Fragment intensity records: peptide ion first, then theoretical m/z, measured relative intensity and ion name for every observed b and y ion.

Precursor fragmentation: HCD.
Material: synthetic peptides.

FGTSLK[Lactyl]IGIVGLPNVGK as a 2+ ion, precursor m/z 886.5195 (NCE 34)
147.113 <41> (y(1))
204.134 <82> (y(2))
205.097 <51> (b(2))
303.203 <106> (y(3))
306.145 <41> (b(3))
393.177 <19> (b(4))
417.246 <35> (y(4))
506.261 <49> (b(5))
514.298 <999> (y(5))
627.382 <58> (y(6))
684.404 <216> (y(7))
706.377 <37> (b(6))
783.472 <174> (y(8))
784.475 <38> (y(15)^2+)
819.461 <15> (b(7))
876.483 <26> (b(8))
896.556 <56> (y(9))
953.578 <443> (y(10))
989.567 <8> (b(9))
1066.662 <226> (y(11))
1145.656 <10> (b(11))
1266.778 <111> (y(12))
1379.862 <22> (y(13))
1466.894 <14> (y(14))

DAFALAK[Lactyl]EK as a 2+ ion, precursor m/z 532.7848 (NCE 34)
147.113 <310> (y(1))
187.071 <372> (b(2))
276.155 <167> (y(2))
330.700 <40> (y(5)^2+)
334.140 <464> (b(3))
405.177 <145> (b(4))
439.753 <19> (y(7)^2+)
475.271 <33> (y(8)^2+)
476.271 <401> (y(3))
518.261 <33> (b(5))
547.309 <750> (y(4))
660.393 <958> (y(5))
731.430 <999> (y(6))
878.498 <339> (y(7))
918.457 <23> (b(8))

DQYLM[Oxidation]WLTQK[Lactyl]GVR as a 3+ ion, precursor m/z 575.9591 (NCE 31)
244.093 <445> (b(2))
274.187 <40> (y(2))
330.195 <29> (y(5)^2+)
331.209 <540> (y(3))
380.719 <103> (y(6)^2+)
407.156 <208> (b(3))
520.240 <188> (b(4))
531.325 <412> (y(4))
659.383 <279> (y(5))
667.276 <180> (b(5))
726.845 <51> (b(11)^2+)
760.431 <999> (y(6))
853.355 <81> (b(6))
873.515 <155> (y(7))
1059.595 <40> (y(8))
1067.487 <7> (b(8))
1610.836 <14> (y(12))

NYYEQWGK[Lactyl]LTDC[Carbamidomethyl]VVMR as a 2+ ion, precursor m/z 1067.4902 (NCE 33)
175.119 <627> (y(1))
278.114 <936> (b(2))
306.159 <394> (y(2))
405.228 <319> (y(3))
441.177 <999> (b(3))
504.296 <113> (y(4))
570.219 <227> (b(4))
884.357 <102> (b(6))
1250.623 <516> (y(10))

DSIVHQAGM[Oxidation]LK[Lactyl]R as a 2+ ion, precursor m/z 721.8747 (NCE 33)
175.119 <431> (y(1))
203.066 <139> (b(2))
316.150 <710> (b(3))
375.235 <94> (y(2))
415.219 <157> (b(4))
488.319 <124> (y(3))
514.769 <999> (y(8)^2+)
552.278 <463> (b(5))
564.303 <247> (y(9)^2+)
664.361 <91> (y(11)^2+)
680.336 <255> (b(6))
692.376 <352> (y(5))
751.373 <134> (b(7))
763.413 <783> (y(6))
891.472 <837> (y(7))
955.430 <49> (b(9))
1028.531 <937> (y(8))
1127.599 <180> (y(9))
1268.630 <66> (b(11))

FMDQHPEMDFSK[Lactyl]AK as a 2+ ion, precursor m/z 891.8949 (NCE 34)
147.113 <244> (y(1))
218.150 <241> (y(2))
279.116 <161> (b(2))
394.143 <161> (b(3))
418.266 <187> (y(3))
505.298 <105> (y(4))
522.202 <75> (b(4))
562.768 <62> (y(9)^2+)
652.366 <244> (y(5))
659.261 <256> (b(5))
898.434 <105> (y(7))
1027.476 <64> (y(8))
1124.529 <999> (y(9))
1261.588 <123> (y(10))
1365.524 <113> (b(11))
1504.674 <69> (y(12))

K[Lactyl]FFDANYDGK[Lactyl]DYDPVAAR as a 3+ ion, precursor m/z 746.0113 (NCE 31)
175.119 <343> (y(1))
246.156 <140> (y(2))
248.134 <7> (b(3)^2+)
257.161 <114> (y(5)^2+)
317.193 <98> (y(3))
348.192 <147> (b(2))
416.262 <35> (y(4))
495.260 <139> (b(3))
513.314 <999> (y(5))
553.777 <48> (y(9)^2+)
610.287 <127> (b(4))
628.341 <220> (y(6))
665.801 <3> (b(10)^2+)
721.333 <74> (y(12)^2+)
723.315 <15> (b(11)^2+)
791.405 <269> (y(7))
862.360 <4> (b(13)^2+)
871.387 <11> (y(15)^2+)
906.432 <452> (y(8))
958.430 <45> (b(7))
960.420 <18> (b(15)^2+)
1018.455 <21> (y(17)^2+)
1073.457 <15> (b(8))
1130.479 <17> (b(9))
1163.569 <86> (y(10))
1278.596 <40> (y(11))
1445.622 <15> (b(11))
1723.712 <4> (b(13))

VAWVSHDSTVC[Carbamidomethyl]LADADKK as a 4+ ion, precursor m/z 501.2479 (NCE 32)
138.108 <13> (y(2)^2+)
147.113 <999> (y(1))
171.113 <147> (b(2))
195.621 <1> (y(3)^2+)
275.208 <131> (y(2))
288.653 <10> (y(5)^2+)
324.172 <28> (y(6)^2+)
340.679 <1> (b(6)^2+)
357.192 <23> (b(3))
380.714 <13> (y(7)^2+)
390.235 <15> (y(3))
398.193 <14> (b(7)^2+)
441.709 <2> (b(8)^2+)
456.261 <4> (b(4))
460.729 <40> (y(8)^2+)
461.272 <46> (y(4))
487.233 <5> (y(13)^3+)
510.263 <16> (y(9)^2+)
516.244 <18> (y(14)^3+)
541.767 <2> (b(10)^2+)
543.293 <1> (b(5))
549.267 <15> (y(15)^3+)
560.787 <2> (y(10)^2+)
576.299 <122> (y(5))
604.303 <3> (y(11)^2+)
611.293 <34> (y(16)^3+)
619.293 <1> (b(17)^3+)
621.782 <2> (b(11)^2+)
634.972 <12> (y(17)^3+)
647.336 <185> (y(6))
661.816 <6> (y(12)^2+)
680.352 <3> (b(6))
730.346 <26> (y(13)^2+)
760.420 <90> (y(7))
773.862 <36> (y(14)^2+)
823.396 <27> (y(15)^2+)
882.410 <9> (b(8))
916.436 <3> (y(16)^2+)
920.451 <90> (y(8))
983.458 <23> (b(9))
1019.519 <6> (y(9))
1082.526 <12> (b(10))
1207.599 <1> (y(11))
1242.557 <5> (b(11))
1322.626 <6> (y(12))

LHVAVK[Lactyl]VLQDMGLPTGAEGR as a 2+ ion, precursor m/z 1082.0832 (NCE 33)
175.119 <152> (y(1))
232.140 <130> (y(2))
251.150 <999> (b(2))
350.219 <778> (b(3))
361.183 <69> (y(3))
421.256 <420> (b(4))
520.324 <237> (b(5))
590.289 <59> (y(6))
687.342 <569> (y(7))
720.440 <370> (b(6))
800.426 <67> (y(8))
819.509 <300> (b(7))
857.448 <169> (y(9))
932.593 <100> (b(8))
988.488 <508> (y(10))
1103.515 <197> (y(11))
1231.574 <203> (y(12))
1344.658 <466> (y(13))
1443.726 <240> (y(14))
1643.842 <390> (y(15))
1742.911 <183> (y(16))
1813.948 <219> (y(17))
1913.016 <157> (y(18))

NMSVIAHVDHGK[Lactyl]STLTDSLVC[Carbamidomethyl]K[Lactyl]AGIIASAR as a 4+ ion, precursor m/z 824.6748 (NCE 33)
175.119 <87> (y(1))
246.091 <89> (b(2))
246.156 <48> (y(2))
333.123 <32> (b(3))
333.188 <143> (y(3))
404.225 <272> (y(4))
432.191 <145> (b(4))
479.788 <16> (y(9)^2+)
517.252 <7> (b(14)^3+)
517.309 <381> (y(5))
545.275 <22> (b(5))
588.630 <8> (b(16)^3+)
616.312 <17> (b(6))
630.393 <119> (y(6))
655.983 <18> (b(18)^3+)
681.335 <58> (b(12)^2+)
687.415 <999> (y(7))
724.851 <39> (b(13)^2+)
753.371 <38> (b(7))
758.452 <770> (y(8))
775.375 <53> (b(14)^2+)
831.917 <125> (b(15)^2+)
852.440 <56> (b(8))
882.441 <86> (b(16)^2+)
939.954 <279> (b(17)^2+)
958.568 <276> (y(9))
967.467 <45> (b(9))
983.470 <387> (b(18)^2+)
1040.012 <174> (b(19)^2+)
1089.547 <209> (b(20)^2+)
1104.526 <46> (b(10))
1161.547 <11> (b(11))
1333.649 <12> (b(24)^2+)
1361.663 <74> (b(12))
1390.191 <74> (b(25)^2+)
1448.695 <31> (b(13))
1662.827 <22> (b(15))